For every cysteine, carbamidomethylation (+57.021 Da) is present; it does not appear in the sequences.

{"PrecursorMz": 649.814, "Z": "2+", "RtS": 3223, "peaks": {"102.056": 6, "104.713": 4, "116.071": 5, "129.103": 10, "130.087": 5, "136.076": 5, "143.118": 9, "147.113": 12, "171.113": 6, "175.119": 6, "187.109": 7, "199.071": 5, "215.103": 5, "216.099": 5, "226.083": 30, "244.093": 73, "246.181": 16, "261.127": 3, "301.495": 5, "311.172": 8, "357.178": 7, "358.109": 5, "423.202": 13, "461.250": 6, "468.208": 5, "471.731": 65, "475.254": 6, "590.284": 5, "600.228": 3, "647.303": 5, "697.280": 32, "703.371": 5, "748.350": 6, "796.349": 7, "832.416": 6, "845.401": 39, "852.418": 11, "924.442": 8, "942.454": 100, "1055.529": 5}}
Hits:
  ENLPPTGDNDVK | 99%
PTMs: none | Explained intensity: 77% | Bonds covered: 9 of 11 | Source protein: Crystallin zeta like 1 (CRYZL1, A0A8V0YEC1) | Protein positions: 31-42 | Neutral mass: 1297.613 Da | Order taken from the database: E1-N2, N9-D10
Assignments: 102.056 = a1 | 129.103 = y1-18 | 130.087 = y1-17 | 147.113 = y1 | 187.109 = int(DV-28) | 215.103 = int(DV) | 216.099 = a2 | 226.083 = b2-18 | 244.093 = b2 | 246.181 = y2 | 357.178 = b3 | 423.202 = y8^2 | 468.208 = int(PPTGD) | 471.731 = y9^2 | 475.254 = y4 | 590.284 = y5 | 600.228 = int(PTGDND) | 647.303 = y6 | 748.350 = y7 | 845.401 = y8 | 924.442 = y9-18 | 942.454 = y9 | 1055.529 = y10

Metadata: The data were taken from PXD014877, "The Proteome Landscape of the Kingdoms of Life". Conditions of this sample: organism: Gallus gallus; fraction: high-pH fraction 7. The proteins underwent trypsin digestion. Peptides were fragmented with HCD and the spectra were recorded on Q Exactive.